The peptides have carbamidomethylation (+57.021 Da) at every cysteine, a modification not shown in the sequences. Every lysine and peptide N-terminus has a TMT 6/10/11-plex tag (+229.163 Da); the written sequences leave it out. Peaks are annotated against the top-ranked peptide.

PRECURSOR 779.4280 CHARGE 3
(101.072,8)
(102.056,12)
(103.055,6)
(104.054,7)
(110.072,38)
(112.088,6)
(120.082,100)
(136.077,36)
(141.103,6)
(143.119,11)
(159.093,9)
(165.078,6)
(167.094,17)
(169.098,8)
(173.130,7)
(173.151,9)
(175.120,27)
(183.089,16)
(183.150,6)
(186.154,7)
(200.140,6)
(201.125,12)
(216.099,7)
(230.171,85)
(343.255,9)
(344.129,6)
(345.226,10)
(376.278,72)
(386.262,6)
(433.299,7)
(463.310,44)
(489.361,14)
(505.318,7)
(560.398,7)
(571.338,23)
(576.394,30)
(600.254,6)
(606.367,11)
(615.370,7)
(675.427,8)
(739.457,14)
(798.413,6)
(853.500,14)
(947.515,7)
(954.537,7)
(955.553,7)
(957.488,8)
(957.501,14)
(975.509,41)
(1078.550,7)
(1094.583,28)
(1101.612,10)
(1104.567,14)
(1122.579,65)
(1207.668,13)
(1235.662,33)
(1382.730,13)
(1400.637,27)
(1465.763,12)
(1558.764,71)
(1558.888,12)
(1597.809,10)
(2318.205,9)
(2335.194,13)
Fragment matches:
112.088,Imm-R-NH3
120.082,Imm-F
136.077,Imm-Y
173.130,internal-LS-CO
201.125,internal-LS
216.099,internal-TN
230.171,intact tag
376.278,y1+
463.310,y2+
576.394,y3+
739.457,y4+
853.500,y5+
947.515,a8+
957.501,b8-H2O+
975.509,b8+
1094.583,a9+
1101.612,y7+
1104.567,b9-H2O+
1122.579,b9+
1207.668,a10+
1235.662,b10+
1382.730,b11+
1465.763,b12-H2O+
1597.809,b13+
Peptide: RADGSGTTFIFTNYLSK
P(correct): 0.99
Mods: only the fixed ones; Formula: C100[13C]8H168N24[15N]2O31; Matched intensity: 59%; Protein: Phosphate-binding protein PstS (pstS, Q0K8Y8); Residues: 156-172; Neutral mass: 2335.262 Da

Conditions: Derived from Cupriavidus necator H16. Recorded for this sample: strain: H16; material: cells. Enzyme used for proteolysis: trypsin. Note that the instrument was Q Exactive. Note that fragments of known charge are reported as if singly charged.